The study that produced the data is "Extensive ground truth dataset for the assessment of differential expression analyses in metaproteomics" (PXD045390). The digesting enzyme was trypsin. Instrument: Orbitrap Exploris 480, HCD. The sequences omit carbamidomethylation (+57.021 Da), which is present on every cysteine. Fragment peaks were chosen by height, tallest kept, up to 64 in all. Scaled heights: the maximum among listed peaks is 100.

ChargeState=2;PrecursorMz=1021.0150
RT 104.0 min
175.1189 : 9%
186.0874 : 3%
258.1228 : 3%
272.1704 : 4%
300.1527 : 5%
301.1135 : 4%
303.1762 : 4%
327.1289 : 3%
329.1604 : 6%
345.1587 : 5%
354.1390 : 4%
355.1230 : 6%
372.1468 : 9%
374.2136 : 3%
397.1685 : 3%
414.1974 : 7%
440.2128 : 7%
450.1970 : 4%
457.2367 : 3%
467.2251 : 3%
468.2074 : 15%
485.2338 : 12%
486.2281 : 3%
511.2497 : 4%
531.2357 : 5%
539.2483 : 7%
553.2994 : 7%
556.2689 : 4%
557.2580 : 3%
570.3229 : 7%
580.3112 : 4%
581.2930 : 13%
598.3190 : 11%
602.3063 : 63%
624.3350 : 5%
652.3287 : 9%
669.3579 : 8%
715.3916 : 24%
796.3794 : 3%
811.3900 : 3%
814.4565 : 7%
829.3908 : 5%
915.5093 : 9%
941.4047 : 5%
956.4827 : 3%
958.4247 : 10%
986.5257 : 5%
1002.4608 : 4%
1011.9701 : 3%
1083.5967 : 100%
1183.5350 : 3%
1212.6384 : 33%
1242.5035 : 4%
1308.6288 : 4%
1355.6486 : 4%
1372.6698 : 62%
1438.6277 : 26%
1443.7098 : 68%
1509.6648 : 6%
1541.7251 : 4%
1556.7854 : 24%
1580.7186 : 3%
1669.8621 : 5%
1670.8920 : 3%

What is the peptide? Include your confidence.
ANGELLACEPATVLPMAQR
Match confidence: confident

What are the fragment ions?
175.1189  y1+
186.0874  b2+
300.1527  GEL internal
301.1135  NGE internal
303.1762  y2+
345.1587  LAC internal
354.1390  b4-H2O+
355.1230  b4-NH3+
372.1468  b4+
374.2136  y3+
414.1974  NGEL internal
457.2367  a5+
467.2251  b5-H2O+
468.2074  b5-NH3+
485.2338  b5+
570.3229  a6+
580.3112  b6-H2O+
581.2930  b6-NH3+
598.3190  b6+
602.3063  y5+
652.3287  b7-NH3+
669.3579  b7+
715.3916  y6+
814.4565  y7+
829.3908  b8+
915.5093  y8+
941.4047  b9-NH3+
958.4247  b9+
1083.5967  y10+
1212.6384  y11+
1308.6288  b13-H2O+
1355.6486  y12-NH3+
1372.6698  y12+
1443.7098  y13+
1556.7854  y14+
1669.8621  y15+